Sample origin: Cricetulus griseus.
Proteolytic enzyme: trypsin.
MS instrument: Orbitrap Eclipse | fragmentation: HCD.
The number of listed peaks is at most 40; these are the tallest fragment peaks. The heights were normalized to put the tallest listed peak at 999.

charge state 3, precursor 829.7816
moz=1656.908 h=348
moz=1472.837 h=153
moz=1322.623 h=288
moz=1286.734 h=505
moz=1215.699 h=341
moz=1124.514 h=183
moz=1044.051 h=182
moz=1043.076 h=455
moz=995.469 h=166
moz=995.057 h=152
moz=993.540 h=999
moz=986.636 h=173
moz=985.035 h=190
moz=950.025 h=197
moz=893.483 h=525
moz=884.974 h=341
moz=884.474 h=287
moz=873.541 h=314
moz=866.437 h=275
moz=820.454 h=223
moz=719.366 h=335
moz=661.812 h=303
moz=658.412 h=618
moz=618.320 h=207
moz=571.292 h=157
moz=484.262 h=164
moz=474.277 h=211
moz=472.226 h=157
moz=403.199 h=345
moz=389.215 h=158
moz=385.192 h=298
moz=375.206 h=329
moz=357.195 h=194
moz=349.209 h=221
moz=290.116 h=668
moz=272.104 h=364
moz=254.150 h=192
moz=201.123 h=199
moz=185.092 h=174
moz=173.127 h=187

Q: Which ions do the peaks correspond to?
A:
173.127	internal SL-CO
201.123	internal SL
272.104	b(3)-H2O
290.116	b(3)
349.209	y(3)
375.206	a(4)
385.192	b(4)-H2O
403.199	b(4)
484.262	b(5)-H2O
571.292	b(6)-H2O
658.412	y(6)
820.454	y(16)-NH3²⁺
873.541	y(8)
884.474	y(17)-H2O²⁺
884.974	y(17)-NH3²⁺
893.483	y(17)²⁺
950.025	y(18)²⁺
985.035	y(19)-NH3²⁺
986.636	y(9)
993.540	y(19)²⁺
1043.076	y(20)²⁺
1215.699	y(11)
1286.734	y(12)
1472.837	y(14)
1656.908	y(16)

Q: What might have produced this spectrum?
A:
  MGTLVSLEPSSVANDISKPVLTTK - 99%
Likely also present: SPSWSGFVDTTPTEEFTTQNQK, charge 3, m/z 829.71; its peaks: b(2) 185.092, y(3) 389.215, y(5) 618.320, y(6) 719.366, y(7) 866.437, y(9) 1124.514, y(11) 1322.623